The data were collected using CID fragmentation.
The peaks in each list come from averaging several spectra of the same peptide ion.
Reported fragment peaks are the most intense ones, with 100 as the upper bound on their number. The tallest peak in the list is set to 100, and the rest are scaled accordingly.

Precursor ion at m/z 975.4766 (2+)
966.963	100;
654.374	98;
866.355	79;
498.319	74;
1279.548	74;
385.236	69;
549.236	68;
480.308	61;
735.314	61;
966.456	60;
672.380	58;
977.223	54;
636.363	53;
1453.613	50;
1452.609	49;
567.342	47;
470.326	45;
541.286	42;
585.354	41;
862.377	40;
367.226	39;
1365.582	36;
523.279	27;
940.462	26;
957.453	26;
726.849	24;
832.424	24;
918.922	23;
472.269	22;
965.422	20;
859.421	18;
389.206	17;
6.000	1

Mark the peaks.
b4-H2O: 367.23
b4: 385.24
y3: 389.21
a5: 470.33
b5-H2O: 480.31
b5: 498.32
y4: 549.24
b6-H2O: 567.34
b6: 585.35
b7-H2O: 654.37
b7: 672.38
y5: 735.31
y15++: 862.38
y6: 866.36
y16++: 918.92
y7: 965.42
prec-H2O++: 966.46
prec-NH3++: 966.96
y11: 1365.58
y12: 1452.61
y12 M+1: 1453.61

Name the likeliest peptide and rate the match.
ILGTISSPDTVMWC[Carbamidomethyl]DVR
Reliability: 99%